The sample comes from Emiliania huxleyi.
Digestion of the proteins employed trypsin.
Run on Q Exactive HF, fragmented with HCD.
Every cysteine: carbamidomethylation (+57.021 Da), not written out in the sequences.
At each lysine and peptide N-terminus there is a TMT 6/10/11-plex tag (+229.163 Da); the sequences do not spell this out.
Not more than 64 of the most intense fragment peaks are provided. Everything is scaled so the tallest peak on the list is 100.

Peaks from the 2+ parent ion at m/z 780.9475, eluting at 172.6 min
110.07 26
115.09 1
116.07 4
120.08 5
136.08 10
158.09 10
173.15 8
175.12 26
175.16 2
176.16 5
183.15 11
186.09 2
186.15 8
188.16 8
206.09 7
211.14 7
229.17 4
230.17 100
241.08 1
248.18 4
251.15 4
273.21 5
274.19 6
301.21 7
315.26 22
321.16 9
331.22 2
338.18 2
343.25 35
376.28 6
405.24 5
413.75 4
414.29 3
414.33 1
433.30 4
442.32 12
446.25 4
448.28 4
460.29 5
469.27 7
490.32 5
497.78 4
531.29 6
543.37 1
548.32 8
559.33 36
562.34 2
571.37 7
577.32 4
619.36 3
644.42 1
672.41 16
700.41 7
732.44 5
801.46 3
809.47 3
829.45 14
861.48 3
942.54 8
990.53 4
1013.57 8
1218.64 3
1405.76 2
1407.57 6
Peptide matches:
1. LVEEELAPIYR, probability 0.99
Mods: only the fixed ones
Theoretical neutral mass: 1559.8762 Da
Precursor error: +2.7 ppm
Intensity explained: 55%
Bond coverage: 9 of 10
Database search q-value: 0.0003
Peak assignments: 136.08 -> Y immonium, 158.09 -> y1-NH3, 175.12 -> y1, 230.17 -> tag ion, 315.26 -> a1, 321.16 -> y2-NH3, 338.18 -> y2, 343.25 -> b1, 414.33 -> a2, 442.32 -> b2, 531.29 -> y4-NH3, 543.37 -> a3, 548.32 -> y4, 571.37 -> b3, 619.36 -> y5, 700.41 -> b4, 732.44 -> y6, 801.46 -> a5, 829.45 -> b5, 861.48 -> y7, 942.54 -> b6, 990.53 -> y8, 1013.57 -> b7, 1218.64 -> y10
Apparently also in the isolation window: LTDLHQGIVWGTNTDLTAR/3 at m/z 780.76, with 460.29 -> y4, 559.33 -> b3, 672.41 -> b4, 809.47 -> b5